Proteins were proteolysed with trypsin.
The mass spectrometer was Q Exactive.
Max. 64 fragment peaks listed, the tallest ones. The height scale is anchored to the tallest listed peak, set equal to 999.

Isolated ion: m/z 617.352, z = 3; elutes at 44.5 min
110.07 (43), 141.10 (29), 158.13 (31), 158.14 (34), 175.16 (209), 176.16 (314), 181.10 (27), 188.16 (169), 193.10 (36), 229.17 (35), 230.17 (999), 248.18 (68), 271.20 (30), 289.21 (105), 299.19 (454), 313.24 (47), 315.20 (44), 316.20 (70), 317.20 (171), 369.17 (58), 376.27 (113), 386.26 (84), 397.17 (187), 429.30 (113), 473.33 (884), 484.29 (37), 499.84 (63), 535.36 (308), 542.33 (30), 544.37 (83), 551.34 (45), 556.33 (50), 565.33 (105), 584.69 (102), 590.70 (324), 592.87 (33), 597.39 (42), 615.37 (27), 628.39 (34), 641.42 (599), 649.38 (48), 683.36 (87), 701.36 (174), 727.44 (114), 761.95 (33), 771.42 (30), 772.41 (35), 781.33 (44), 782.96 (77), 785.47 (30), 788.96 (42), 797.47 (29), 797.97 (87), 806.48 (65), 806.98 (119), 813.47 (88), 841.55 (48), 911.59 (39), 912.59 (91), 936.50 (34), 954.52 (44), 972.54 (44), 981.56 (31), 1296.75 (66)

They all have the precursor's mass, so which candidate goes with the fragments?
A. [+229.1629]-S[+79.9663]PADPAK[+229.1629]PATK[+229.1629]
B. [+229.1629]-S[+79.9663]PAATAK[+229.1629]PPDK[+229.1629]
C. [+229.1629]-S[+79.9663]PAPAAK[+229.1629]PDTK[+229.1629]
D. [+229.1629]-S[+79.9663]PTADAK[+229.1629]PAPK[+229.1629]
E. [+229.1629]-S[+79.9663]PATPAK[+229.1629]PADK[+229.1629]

D ([+229.1629]-S[+79.9663]PTADAK[+229.1629]PAPK[+229.1629]). Totals of matched b and y ions: 3 for A, 3 for B, 3 for C, 11 for D and 4 for E.

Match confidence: 98%
Ions assigned: 230.17 = tag ion, 369.17 = a1, 376.27 = y1, 397.17 = b1, 473.33 = y2, 499.84 = y5 2+, 535.36 = y6 2+, 544.37 = y3, 556.33 = b7-H3PO4 2+, 584.69 = prec-H3PO4 3+, 592.87 = y7 2+, 597.39 = int(AK[+229.1629]PA), 615.37 = int(ADAK[+229.1629]), 628.39 = y8 2+, 641.42 = y4, 683.36 = b5-H3PO4, 727.44 = y10 2+, 781.33 = b5, 813.47 = int(PTADAK[+229.1629])